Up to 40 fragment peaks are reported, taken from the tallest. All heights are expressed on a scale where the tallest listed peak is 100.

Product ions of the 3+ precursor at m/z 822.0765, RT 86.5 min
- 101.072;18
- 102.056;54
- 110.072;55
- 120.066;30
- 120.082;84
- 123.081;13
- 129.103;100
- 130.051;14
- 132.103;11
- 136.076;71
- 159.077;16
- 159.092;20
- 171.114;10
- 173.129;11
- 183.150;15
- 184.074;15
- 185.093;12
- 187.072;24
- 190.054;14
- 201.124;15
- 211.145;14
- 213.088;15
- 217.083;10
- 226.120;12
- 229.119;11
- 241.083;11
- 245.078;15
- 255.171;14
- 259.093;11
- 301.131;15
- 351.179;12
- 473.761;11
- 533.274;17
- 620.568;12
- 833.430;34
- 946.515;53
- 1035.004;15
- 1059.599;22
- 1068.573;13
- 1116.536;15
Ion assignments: {"y_1 +T": 120.066, "y_4 +HYL": 533.274, "b_3 +VNH": 351.179, "b_8": 833.430, "b_9 +L": 946.515, "b_9²⁺": 473.761, "b_10 +L": 1059.599, "b_19²⁺": 1035.004, "b_20²⁺ +Y": 1116.536, "y_1-H2O": 102.056, "int SA": 159.077, "int LG": 171.114, "int GE": 187.072, "int ED-CO": 217.083, "int PQ": 226.120, "int EE-H2O": 241.083, "int ED": 245.078, "int EE": 259.093, "int HY": 301.131, "immonium Q": 101.072, "immonium H": 110.072, "immonium Y": 136.076}
Potential peptides:
* VNHPQVSALLGEEDEEALHYLT - probable, 90%
Elemental formula: C108H166N28O38; Calculated monoisotopic mass: 2463.1918 Da; Error: +6.4 ppm; Backbone bonds with an ion: 8 of 21; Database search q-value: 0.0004; Precursor neutral mass: 2463.208 Da; Order not shown by the fragments: V1-H3, P4-A8, G11-L18

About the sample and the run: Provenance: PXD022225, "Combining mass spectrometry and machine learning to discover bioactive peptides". Sample from Mus musculus. No protease digestion was performed before the peptides were measured. Tandem mass spectra were obtained by HCD.